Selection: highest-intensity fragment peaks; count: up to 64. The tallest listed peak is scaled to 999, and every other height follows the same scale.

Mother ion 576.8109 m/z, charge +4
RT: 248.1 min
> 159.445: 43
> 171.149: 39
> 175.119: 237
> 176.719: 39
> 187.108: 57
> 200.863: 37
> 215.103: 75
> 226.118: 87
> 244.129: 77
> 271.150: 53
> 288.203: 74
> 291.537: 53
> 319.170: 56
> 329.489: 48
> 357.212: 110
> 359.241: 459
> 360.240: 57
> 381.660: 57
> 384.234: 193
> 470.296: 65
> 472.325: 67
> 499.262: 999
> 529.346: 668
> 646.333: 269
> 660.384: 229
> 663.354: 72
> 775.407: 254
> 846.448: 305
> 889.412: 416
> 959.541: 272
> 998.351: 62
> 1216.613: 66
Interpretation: RNLDFQDVLDKLADMGIAIR at M+1 (confidence 90%)
Modifications: none
Formula: C100H167N29O31S
Share of listed intensity explained: 88%
From protein: RNA-splicing ligase RtcB homolog (RTCB, Q9Y3I0)
Organism: Homo sapiens
Observed mass: 2303.214 Da (M+1 peak)
Assignments:
499.262 b4
529.346 y5
359.241 y3
889.412 b7
846.448 y8
959.541 y9
646.333 b5
775.407 y7
175.119 y1
660.384 y6
384.234 b3
357.212 internal-LDK
244.129 internal-DK
215.103 internal-DV
288.203 y2
472.325 y4
1216.613 b10
470.296 internal-LDKL
187.108 internal-DV-CO
271.150 b2

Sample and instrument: The sample is from Homo sapiens. Sample details: material: colon mucosa biopsy; clinical group: rheumatoid arthritis, gastrointestinal healthy; method: label-free LC-MS/MS, Q Exactive Plus, positive DDA. The proteins were cleaved with trypsin. Fragmentation by HCD.